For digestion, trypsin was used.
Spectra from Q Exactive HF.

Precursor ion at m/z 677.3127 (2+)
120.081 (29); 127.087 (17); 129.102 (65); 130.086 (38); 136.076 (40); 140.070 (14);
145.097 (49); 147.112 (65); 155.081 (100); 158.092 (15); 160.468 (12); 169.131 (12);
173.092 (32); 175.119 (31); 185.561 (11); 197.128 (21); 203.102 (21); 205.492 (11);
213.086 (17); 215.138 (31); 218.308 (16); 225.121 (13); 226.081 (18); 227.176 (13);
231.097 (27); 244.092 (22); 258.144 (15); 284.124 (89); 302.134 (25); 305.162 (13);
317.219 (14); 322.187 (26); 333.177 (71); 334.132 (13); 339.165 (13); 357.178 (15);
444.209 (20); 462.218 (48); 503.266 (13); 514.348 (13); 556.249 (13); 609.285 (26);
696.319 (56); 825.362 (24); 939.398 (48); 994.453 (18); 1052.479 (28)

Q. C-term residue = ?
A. Residue: lysine (K).

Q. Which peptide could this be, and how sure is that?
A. ATELNESFEGEK
ID confidence: 99%
Runners-up: none found

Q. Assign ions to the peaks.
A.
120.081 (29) immonium F; 127.087 (17) ?; 129.102 (65) y1-H2O; 130.086 (38) y1-NH3; 136.076 (40) ?; 140.070 (14) ?;
145.097 (49) a2; 147.112 (65) y1; 155.081 (100) b2-H2O; 158.092 (15) ?; 160.468 (12) ?; 169.131 (12) ?;
173.092 (32) b2; 175.119 (31) ?; 185.561 (11) ?; 197.128 (21) ?; 203.102 (21) int TE-CO; 205.492 (11) ?;
213.086 (17) int TE-H2O; 215.138 (31) ?; 218.308 (16) ?; 225.121 (13) ?; 226.081 (18) int NE-H2O; 227.176 (13) ?;
231.097 (27) int TE; 244.092 (22) int NE; 258.144 (15) y2-H2O; 284.124 (89) b3-H2O; 302.134 (25) b3; 305.162 (13) ?;
317.219 (14) ?; 322.187 (26) ?; 333.177 (71) y3; 334.132 (13) ?; 339.165 (13) int ELN-H2O; 357.178 (15) int ELN;
444.209 (20) y4-H2O; 462.218 (48) y4; 503.266 (13) ?; 514.348 (13) ?; 556.249 (13) ?; 609.285 (26) y5;
696.319 (56) y6; 825.362 (24) y7; 939.398 (48) y8; 994.453 (18) ?; 1052.479 (28) y9